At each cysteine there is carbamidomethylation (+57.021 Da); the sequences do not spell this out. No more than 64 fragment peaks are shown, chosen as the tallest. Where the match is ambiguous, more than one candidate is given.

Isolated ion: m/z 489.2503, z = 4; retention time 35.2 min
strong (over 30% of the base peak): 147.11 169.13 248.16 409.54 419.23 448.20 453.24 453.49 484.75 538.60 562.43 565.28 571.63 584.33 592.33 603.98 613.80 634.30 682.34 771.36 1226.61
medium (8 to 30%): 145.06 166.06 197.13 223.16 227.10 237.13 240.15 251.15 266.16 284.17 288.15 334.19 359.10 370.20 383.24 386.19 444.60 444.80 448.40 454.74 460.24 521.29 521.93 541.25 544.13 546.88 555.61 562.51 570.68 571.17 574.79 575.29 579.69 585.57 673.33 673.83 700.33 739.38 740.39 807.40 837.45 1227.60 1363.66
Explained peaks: y1 +K at 147.11 | y2 +T at 248.16 | y5 +EQE at 634.30 | y6 +H at 771.36 | y6++ at 386.19 | y10++ at 565.28 | y11 +P at 1226.61 | y11++ at 613.80 | y11+++ at 409.54 | y12 +H at 1363.66 | y12++ at 682.34 | y14++ +HI at 807.40 | y14+++ at 538.60 | y15+++ +V at 571.63 | y16+++ +P at 603.98 | y16++++ at 453.24 | b2 +GS at 145.06 | y12-H2O++ at 673.33 | b5-H2O at 460.24 | prec-H2O++++ at 484.75 | internal-PV-CO at 169.13 | internal-PV at 197.13 | internal-HI-CO at 223.16 | internal-VH at 237.13 | internal-HI at 251.15 | internal-PVH at 334.19 | internal-PVHIH at 584.33 | y16++++ isotope at 453.49 | y12-H2O++ isotope at 673.83
Hits:
1. GSPVHIHPSSALHEQETK (prob. 0.99)
Modifications: none | Calculated mass: 1952.9704 Da | Precursor error: +0.8 ppm | Explained intensity: 63% | Bond coverage: 10 of 17 | From protein: Probable ATP-dependent RNA helicase DHX40 (DHX40, Q8IX18) | Position in protein: 647-664 | Species: Homo sapiens | Precursor neutral mass: 1952.972 Da | Order not fixed by the main ion series: G1-S2, H5-I6, S9-L12, E14-E16

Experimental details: Species of origin: Homo sapiens. Recorded for this sample: strain: NB4; material: cells; medium: RPMI-1640; method: label-free nanoLC-MS/MS, Q Exactive, Top10 HCD. Peptides were generated by digestion with trypsin. Fragmentation used: HCD.